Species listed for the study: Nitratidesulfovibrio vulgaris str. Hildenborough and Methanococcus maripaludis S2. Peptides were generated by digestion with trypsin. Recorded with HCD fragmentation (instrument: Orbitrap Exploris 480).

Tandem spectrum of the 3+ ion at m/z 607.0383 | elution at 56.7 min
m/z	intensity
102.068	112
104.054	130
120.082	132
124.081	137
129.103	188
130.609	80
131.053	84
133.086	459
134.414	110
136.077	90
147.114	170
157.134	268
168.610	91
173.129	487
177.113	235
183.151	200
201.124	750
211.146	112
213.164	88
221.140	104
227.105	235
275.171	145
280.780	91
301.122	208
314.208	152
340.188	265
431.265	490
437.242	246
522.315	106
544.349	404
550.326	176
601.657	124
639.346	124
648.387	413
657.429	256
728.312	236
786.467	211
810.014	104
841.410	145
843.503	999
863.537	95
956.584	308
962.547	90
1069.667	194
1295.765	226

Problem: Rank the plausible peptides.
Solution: SLIPLPEILGEILGVGAK
Confidence in the match: 0.99

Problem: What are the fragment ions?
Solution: y1-H2O (129.103); y1 (147.114); a2 (173.129); int IP-CO (183.151); b2 (201.124); int IP (211.146); int PE (227.105); y3 (275.171); b3 (314.208); int LPE (340.188); y5 (431.265); int PLPE (437.242); y6 (544.349); int PLPEI (550.326); y13++ (648.387); y7 (657.429); y8 (786.467); y9 (843.503); b8 (863.537); y10 (956.584); y11 (1069.667); y13 (1295.765)

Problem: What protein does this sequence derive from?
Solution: DNA 3'-5' helicase (DVU_0453, Q72EW5, Nitratidesulfovibrio vulgaris), residues 278 to 295.

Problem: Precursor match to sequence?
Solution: The error is +3.5 ppm, given a calculated m/z of 607.0362.

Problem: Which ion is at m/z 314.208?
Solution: The signal at m/z 314.208 is annotated b3: the first 3 residues (SLI), charge 1+.

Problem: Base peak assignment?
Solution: The ion observed at m/z 843.503 is y9. It represents the last 9 residues (GEILGVGAK), charge 1+.